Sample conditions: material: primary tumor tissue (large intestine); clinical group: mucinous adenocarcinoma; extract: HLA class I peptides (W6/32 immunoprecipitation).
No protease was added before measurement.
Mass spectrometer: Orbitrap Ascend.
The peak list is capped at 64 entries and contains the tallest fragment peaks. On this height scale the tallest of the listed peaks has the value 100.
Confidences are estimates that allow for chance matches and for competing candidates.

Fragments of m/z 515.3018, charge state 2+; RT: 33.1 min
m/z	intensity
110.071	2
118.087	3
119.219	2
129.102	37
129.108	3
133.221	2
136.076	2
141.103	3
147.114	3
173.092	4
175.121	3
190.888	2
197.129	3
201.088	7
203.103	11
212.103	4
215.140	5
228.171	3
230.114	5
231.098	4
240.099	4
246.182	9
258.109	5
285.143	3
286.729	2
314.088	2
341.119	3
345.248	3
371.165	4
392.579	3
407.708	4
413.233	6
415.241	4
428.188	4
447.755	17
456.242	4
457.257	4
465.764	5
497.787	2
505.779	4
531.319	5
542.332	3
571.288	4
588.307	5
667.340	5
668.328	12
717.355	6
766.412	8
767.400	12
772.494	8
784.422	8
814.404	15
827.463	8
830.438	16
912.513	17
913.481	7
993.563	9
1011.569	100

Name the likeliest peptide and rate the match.
1) QEIKGEVKV [99%]

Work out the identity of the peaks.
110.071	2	?
118.087	3	y1
119.219	2	?
129.102	37	?
129.108	3	?
133.221	2	?
136.076	2	?
141.103	3	?
147.114	3	?
173.092	4	?
175.121	3	?
190.888	2	?
197.129	3	?
201.088	7	?
203.103	11	?
212.103	4	?
215.140	5	?
228.171	3	y2-H2O
230.114	5	a2
231.098	4	?
240.099	4	b2-H2O
246.182	9	y2
258.109	5	b2
285.143	3	?
286.729	2	?
314.088	2	?
341.119	3	?
345.248	3	y3
371.165	4	?
392.579	3	?
407.708	4	?
413.233	6	?
415.241	4	?
428.188	4	?
447.755	17	b8-H2O^2
456.242	4	?
457.257	4	?
465.764	5	?
497.787	2	?
505.779	4	?
531.319	5	y5
542.332	3	?
571.288	4	?
588.307	5	?
667.340	5	b6-H2O
668.328	12	b6-NH3
717.355	6	?
766.412	8	b7-H2O
767.400	12	b7-NH3
772.494	8	y7
784.422	8	b7
814.404	15	?
827.463	8	?
830.438	16	?
912.513	17	b8
913.481	7	?
993.563	9	?
1011.569	100	?

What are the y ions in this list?
y1, y2, y3, y5 and y7.